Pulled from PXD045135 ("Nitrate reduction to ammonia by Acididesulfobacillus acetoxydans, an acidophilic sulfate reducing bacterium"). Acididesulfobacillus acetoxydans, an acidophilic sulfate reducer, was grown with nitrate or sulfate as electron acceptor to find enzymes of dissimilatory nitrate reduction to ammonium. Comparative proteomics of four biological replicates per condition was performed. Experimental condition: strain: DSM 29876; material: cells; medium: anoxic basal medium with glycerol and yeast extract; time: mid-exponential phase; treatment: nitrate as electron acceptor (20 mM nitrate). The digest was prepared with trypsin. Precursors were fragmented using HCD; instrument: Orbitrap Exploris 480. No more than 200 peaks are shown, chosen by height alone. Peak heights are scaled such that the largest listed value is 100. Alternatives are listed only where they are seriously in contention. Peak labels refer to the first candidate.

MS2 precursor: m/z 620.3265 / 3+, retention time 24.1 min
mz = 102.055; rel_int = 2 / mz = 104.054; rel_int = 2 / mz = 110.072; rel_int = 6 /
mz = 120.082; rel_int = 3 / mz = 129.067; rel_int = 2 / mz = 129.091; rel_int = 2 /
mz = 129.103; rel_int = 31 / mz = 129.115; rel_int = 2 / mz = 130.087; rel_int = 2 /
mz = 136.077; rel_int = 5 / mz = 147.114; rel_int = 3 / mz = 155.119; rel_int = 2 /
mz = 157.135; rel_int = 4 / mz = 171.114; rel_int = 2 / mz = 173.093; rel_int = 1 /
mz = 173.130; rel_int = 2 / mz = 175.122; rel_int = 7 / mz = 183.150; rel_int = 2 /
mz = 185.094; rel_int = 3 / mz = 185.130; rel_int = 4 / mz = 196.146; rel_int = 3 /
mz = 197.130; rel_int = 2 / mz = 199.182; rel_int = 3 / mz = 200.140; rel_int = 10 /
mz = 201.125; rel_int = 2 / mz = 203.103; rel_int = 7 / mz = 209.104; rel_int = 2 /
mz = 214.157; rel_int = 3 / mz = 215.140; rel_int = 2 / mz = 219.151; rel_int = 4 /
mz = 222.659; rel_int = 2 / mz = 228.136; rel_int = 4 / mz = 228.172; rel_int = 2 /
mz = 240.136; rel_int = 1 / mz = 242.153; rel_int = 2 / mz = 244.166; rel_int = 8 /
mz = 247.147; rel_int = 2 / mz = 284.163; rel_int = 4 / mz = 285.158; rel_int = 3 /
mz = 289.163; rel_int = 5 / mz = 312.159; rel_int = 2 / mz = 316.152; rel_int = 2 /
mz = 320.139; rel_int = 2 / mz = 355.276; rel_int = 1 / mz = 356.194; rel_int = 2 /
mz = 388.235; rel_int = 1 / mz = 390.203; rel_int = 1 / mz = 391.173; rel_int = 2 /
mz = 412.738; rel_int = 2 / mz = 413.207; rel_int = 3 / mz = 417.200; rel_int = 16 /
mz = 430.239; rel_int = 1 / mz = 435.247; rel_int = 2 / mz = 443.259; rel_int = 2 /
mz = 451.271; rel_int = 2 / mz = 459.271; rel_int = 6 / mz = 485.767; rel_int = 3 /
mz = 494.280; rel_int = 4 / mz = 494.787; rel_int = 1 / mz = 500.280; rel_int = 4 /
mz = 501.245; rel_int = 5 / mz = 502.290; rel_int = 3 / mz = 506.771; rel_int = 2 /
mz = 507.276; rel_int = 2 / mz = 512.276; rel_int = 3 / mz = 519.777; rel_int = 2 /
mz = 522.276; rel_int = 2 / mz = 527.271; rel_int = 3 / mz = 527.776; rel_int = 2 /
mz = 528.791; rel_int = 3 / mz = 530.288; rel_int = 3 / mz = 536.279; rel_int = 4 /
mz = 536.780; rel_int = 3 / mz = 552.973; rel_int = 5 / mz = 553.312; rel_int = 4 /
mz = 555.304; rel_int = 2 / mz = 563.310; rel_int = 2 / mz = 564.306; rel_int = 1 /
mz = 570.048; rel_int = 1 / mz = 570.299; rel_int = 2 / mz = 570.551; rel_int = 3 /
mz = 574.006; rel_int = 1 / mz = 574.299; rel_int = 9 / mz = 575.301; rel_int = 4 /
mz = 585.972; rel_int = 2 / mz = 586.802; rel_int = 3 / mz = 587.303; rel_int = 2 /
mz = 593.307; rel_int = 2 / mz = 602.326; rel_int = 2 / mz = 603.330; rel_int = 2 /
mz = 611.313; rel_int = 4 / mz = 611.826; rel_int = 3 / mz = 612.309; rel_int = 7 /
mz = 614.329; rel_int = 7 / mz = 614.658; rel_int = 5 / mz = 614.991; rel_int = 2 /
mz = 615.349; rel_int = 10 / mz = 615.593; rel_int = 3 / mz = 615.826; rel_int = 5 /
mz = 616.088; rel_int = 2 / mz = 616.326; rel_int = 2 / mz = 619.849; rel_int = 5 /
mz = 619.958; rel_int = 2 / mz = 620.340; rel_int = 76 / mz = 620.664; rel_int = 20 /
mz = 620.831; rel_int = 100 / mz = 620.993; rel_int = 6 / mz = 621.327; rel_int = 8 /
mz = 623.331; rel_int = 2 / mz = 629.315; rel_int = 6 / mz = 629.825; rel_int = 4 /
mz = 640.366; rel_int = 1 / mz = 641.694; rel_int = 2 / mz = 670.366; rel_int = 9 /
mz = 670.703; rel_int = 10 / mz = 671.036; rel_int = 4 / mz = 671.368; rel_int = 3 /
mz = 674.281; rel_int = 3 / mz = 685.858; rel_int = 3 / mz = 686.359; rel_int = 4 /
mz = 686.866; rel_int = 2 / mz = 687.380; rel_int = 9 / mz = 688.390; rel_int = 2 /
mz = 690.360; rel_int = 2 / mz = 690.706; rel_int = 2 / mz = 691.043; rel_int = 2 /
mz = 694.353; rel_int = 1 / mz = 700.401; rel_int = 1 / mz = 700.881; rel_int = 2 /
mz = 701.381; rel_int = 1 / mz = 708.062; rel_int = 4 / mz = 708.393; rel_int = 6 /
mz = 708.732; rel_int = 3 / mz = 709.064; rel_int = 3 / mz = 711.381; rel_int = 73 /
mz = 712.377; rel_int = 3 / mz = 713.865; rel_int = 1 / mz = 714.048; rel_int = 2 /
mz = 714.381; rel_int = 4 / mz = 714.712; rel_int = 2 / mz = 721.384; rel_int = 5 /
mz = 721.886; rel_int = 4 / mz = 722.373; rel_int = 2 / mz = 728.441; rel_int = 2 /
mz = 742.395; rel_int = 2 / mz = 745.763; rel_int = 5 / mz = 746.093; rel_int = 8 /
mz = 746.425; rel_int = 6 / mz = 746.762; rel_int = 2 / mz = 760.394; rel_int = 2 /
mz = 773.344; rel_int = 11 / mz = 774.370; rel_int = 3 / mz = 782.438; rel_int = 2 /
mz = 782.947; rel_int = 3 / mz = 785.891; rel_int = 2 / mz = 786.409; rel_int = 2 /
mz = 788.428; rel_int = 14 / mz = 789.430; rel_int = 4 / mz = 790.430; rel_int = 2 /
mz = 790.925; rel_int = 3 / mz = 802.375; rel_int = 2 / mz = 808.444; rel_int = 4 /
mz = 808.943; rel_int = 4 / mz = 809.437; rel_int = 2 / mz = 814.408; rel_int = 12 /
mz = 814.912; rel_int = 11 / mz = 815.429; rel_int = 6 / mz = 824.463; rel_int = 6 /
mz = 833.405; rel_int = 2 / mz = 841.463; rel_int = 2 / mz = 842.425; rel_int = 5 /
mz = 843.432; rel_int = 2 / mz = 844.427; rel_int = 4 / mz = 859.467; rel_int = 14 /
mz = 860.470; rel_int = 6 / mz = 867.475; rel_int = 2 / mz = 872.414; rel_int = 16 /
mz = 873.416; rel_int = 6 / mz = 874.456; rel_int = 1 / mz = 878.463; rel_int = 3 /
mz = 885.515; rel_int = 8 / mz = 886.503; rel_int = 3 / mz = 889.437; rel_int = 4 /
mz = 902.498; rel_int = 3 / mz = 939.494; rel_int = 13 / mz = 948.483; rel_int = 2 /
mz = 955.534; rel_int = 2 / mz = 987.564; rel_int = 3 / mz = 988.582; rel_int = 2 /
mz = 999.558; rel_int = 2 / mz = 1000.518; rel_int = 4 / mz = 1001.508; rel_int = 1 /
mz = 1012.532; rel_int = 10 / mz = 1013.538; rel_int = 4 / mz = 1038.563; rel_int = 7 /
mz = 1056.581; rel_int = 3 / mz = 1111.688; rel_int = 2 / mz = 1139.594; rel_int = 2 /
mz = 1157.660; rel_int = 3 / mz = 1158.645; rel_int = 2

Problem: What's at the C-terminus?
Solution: Arginine, i.e. R.

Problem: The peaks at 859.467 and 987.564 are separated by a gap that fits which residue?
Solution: They sit 128.097 apart, and that matches lysine (K) (residue mass 128.095).

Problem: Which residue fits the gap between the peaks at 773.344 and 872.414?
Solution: With a residue mass of 99.068, valine (V) matches the gap of 99.070.

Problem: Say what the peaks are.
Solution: 175.12 = y1 +R, 289.16 = y2 +N, 388.24 = y3 +V, 459.27 = y4 +A, 574.30 = y5 +D, 687.38 = y6 +L, 788.43 = y7 +T, 859.47 = y8 +A, 430.24 = y8++, 987.56 = y9 +K, 494.28 = y9++, 552.97 = y15+++, 674.28 = b6, 773.34 = b7 +V, 872.41 = b8 +V, 1000.52 = b9 +K, 536.28 = b10++ +A, 586.80 = b11++ +T, 841.46 = y8-H2O, 485.77 = y9-NH3++, 527.27 = b10-H2O++, 614.33 = parent-H2O+++, 285.16 = AVN internal, 102.06 = Imm-E, 129.12 = Imm-R, 494.79 = y9++ isotope, 527.78 = b10-H2O++ isotope, 536.78 = b10++ isotope, 553.31 = y15+++ isotope, 575.30 = y5 isotope, 587.30 = b11++ isotope, 614.66 = parent-H2O+++ isotope, 614.99 = parent-H2O+++ 2nd isotope, 789.43 = y7 isotope, 790.43 = y7 2nd isotope, 860.47 = y8 isotope, 873.42 = b8 isotope

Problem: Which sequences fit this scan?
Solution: SDDREAVVKATLDAVNR, probability 99%
Another precursor seems to contribute: TTVDIPLPDGGR (2+), giving 203.10 = b2, 417.20 = b4, 501.25 = y5, 530.29 = b5, 711.38 = y7, 824.46 = y8, 939.49 = y9, 1038.56 = y10